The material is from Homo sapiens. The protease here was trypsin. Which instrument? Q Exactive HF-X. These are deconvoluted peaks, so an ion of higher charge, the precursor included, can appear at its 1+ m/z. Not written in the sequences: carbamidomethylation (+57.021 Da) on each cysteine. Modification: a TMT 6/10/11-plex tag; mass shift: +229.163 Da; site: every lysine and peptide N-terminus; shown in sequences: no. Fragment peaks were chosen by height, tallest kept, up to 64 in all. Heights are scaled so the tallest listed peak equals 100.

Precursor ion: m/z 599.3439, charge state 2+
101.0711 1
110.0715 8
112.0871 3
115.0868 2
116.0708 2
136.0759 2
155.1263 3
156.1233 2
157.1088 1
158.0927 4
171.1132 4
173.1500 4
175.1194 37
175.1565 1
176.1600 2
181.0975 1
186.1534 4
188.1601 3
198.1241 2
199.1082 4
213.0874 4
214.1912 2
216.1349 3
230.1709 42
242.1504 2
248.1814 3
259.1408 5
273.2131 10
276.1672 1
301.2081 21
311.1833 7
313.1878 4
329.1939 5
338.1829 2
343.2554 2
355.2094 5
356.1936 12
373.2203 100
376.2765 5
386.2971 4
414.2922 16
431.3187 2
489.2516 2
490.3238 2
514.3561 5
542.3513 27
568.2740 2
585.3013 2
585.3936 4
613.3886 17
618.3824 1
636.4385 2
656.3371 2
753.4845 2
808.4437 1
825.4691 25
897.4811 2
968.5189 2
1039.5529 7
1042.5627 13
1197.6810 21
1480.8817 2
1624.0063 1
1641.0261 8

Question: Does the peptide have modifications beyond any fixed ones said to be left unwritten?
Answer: No, none to report.

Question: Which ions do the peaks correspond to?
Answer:
mz,ion
373.2203,y3
230.1709,whole tag
175.1194,y1
542.3513,b3
825.4691,b6
301.2081,b1
1197.6810,prec
613.3886,b4
414.2922,b2
356.1936,y3-NH3
273.2131,a1
355.2094,y3-H2O
259.1408,y2-NH3
514.3561,a3
199.1082,int. PT
386.2971,a2
158.0927,y1-NH3
213.0874,int. PD
585.3936,a4
171.1132,int. PT-CO
313.1878,int. LQA
112.0871,immonium R-NH3
897.4811,y8
242.1504,int. LQ
656.3371,y6
568.2740,y5-NH3
585.3013,y5
101.0711,immonium Q
181.0975,int. PT-H2O
276.1672,y2
808.4437,b6-NH3
157.1088,y1-H2O

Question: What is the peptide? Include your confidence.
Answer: ALQAPDPTR
Match confidence: high, 99%